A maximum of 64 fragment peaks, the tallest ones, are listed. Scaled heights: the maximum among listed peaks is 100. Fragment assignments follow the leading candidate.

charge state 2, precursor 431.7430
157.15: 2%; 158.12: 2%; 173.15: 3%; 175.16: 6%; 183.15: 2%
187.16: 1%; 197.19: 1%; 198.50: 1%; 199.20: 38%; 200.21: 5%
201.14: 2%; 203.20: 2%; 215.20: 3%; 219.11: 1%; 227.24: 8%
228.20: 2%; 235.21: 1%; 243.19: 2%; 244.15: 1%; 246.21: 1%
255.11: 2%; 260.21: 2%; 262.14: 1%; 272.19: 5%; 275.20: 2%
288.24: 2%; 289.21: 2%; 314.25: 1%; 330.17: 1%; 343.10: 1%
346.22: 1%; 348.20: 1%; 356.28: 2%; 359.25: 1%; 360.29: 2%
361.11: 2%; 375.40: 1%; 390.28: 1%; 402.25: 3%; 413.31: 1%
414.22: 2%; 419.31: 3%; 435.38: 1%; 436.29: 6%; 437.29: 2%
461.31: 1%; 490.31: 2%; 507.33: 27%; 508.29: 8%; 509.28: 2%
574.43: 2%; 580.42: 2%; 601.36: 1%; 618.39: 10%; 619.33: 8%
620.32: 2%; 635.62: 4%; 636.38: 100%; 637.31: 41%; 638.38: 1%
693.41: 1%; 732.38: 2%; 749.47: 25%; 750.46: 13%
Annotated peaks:
175.16 → y(1)
289.21 → y(2)
436.29 → y(3)
507.33 → y(4)
636.38 → y(5)
749.47 → y(6)
227.24 → b(2)
574.43 → b(5)
272.19 → y(2)-NH3
419.31 → y(3)-NH3
618.39 → y(5)-H2O
199.20 → a(2)
437.29 → y(3) 13C
508.29 → y(4) 13C
637.31 → y(5) 13C
750.46 → y(6) 13C
Proposed peptide: IIEAFNR
Estimated probability: 0.99
Close rivals: -
PTMs: none
Error: +0.7 ppm
Matched intensity: 77%
Backbone bonds with an ion: 6 of 6
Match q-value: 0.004
Stretches of unproven order: none

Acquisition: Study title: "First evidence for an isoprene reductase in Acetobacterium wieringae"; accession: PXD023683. Conditions of this sample: organism: enrichment culture (Acetobacterium wieringae and Comamonas sp.); material: cells; medium: H2/bicarbonate minimal medium; treatment: no isoprene; time: 10 days. Protein cleavage by trypsin. Instrument used: Orbitrap Fusion Lumos. Fragmentation used: HCD. Fragment tolerance: 0.5 m/z.